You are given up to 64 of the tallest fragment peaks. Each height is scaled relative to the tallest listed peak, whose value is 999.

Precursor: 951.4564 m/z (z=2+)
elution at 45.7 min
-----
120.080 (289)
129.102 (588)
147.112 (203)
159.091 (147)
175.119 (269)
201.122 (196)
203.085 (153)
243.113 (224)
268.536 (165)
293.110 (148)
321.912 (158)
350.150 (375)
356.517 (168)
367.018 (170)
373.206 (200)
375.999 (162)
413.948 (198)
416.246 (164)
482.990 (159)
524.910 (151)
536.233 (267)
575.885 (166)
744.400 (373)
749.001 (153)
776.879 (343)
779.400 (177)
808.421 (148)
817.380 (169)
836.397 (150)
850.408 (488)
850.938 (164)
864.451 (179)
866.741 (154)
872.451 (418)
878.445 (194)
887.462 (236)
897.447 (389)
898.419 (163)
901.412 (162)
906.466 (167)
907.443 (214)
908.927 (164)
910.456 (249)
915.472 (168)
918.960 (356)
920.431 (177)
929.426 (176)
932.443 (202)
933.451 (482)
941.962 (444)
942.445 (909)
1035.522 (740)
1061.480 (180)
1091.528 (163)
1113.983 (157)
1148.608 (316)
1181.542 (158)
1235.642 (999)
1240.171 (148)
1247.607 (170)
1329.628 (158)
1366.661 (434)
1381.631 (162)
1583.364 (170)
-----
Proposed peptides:
* MAFWMSLYQSQRPEK [firm]
Chemical formula: C86H128N22O23S2
Matched intensity: 45%
Bond coverage: 10 of 14
Measured neutral mass: 1900.898 Da
Peak assignments:
-----
120.080 (289) <imm(F)>
129.102 (588) <y1-H2O>
147.112 (203) <y1>
159.091 (147) <imm(W)>
175.119 (269) <unassigned>
201.122 (196) <SL internal>
203.085 (153) <b2>
243.113 (224) <unassigned>
268.536 (165) <unassigned>
293.110 (148) <unassigned>
321.912 (158) <unassigned>
350.150 (375) <b3>
356.517 (168) <unassigned>
367.018 (170) <unassigned>
373.206 (200) <y3>
375.999 (162) <unassigned>
413.948 (198) <unassigned>
416.246 (164) <unassigned>
482.990 (159) <unassigned>
524.910 (151) <unassigned>
536.233 (267) <b4>
575.885 (166) <unassigned>
744.400 (373) <y6>
749.001 (153) <unassigned>
776.879 (343) <y12²⁺>
779.400 (177) <unassigned>
808.421 (148) <unassigned>
817.380 (169) <unassigned>
836.397 (150) <unassigned>
850.408 (488) <y13²⁺>
850.938 (164) <unassigned>
864.451 (179) <unassigned>
866.741 (154) <unassigned>
872.451 (418) <y7>
878.445 (194) <unassigned>
887.462 (236) <unassigned>
897.447 (389) <unassigned>
898.419 (163) <unassigned>
901.412 (162) <unassigned>
906.466 (167) <unassigned>
907.443 (214) <unassigned>
908.927 (164) <unassigned>
910.456 (249) <unassigned>
915.472 (168) <unassigned>
918.960 (356) <unassigned>
920.431 (177) <unassigned>
929.426 (176) <unassigned>
932.443 (202) <unassigned>
933.451 (482) <unassigned>
941.962 (444) <unassigned>
942.445 (909) <p-H2O²⁺>
1035.522 (740) <y8>
1061.480 (180) <unassigned>
1091.528 (163) <unassigned>
1113.983 (157) <unassigned>
1148.608 (316) <y9>
1181.542 (158) <unassigned>
1235.642 (999) <y10>
1240.171 (148) <unassigned>
1247.607 (170) <unassigned>
1329.628 (158) <unassigned>
1366.661 (434) <y11>
1381.631 (162) <unassigned>
1583.364 (170) <unassigned>
-----

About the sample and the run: Recorded for this sample: run type: standard. The data were collected using HCD fragmentation. Origin: chemical peptide synthesis.